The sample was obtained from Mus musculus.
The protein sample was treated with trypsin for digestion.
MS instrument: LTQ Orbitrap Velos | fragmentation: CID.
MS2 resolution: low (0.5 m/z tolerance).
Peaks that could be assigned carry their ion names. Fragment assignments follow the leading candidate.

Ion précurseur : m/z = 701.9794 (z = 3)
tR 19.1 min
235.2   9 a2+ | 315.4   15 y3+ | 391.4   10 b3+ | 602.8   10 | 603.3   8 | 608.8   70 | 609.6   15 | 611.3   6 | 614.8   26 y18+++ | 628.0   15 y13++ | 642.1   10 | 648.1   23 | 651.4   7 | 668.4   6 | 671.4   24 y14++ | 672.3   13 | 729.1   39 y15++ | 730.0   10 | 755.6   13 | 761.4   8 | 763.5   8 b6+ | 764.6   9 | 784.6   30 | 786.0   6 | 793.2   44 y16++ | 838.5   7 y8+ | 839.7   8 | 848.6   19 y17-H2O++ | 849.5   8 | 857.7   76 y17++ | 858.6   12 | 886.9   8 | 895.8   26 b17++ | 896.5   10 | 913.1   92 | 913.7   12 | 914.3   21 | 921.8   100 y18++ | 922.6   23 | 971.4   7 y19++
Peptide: YVQEQDSGQSGSPSHSDPAK
Posterior probability: 0.90
Mods: none; Theoretical neutral mass: 2102.9141 Da; Backbone bonds with an ion: 9 of 19; Measured neutral mass: 2102.916 Da; Termini: one end was not made by the enzyme; Residues whose order the peaks leave open: G8-S12, P13-D17, P18-K20